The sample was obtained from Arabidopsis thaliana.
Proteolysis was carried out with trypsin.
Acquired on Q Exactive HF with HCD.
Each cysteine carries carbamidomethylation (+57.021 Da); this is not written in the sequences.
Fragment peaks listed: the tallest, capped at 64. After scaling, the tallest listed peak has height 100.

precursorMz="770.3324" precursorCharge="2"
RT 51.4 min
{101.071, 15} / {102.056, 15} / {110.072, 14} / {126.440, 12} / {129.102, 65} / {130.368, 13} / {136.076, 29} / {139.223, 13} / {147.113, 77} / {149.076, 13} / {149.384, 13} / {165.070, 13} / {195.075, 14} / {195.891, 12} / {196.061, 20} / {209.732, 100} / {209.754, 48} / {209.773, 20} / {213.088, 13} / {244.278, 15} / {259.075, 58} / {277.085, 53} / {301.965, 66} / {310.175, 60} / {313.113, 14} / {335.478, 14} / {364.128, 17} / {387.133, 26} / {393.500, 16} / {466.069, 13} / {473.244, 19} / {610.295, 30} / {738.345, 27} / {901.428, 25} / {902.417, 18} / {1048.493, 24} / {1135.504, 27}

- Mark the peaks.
  147.113 -> y(1)+, 129.102 -> y(1)-H2O+, 310.175 -> y(2)+, 259.075 -> b(2)-H2O+, 277.085 -> b(2)+, 610.295 -> y(4)+, 136.076 -> immonium Y, 1135.504 -> y(8)+, 738.345 -> y(5)+, 387.133 -> b(3)-H2O+, 901.428 -> y(6)+, 1048.493 -> y(7)+, 473.244 -> y(3)+, 101.071 -> immonium Q, 102.056 -> a(1)+, 110.072 -> immonium H, 213.088 -> b(2)-CH4SO+

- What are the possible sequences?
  {"EM(+15.99)QSFYQHYYK": 0.99}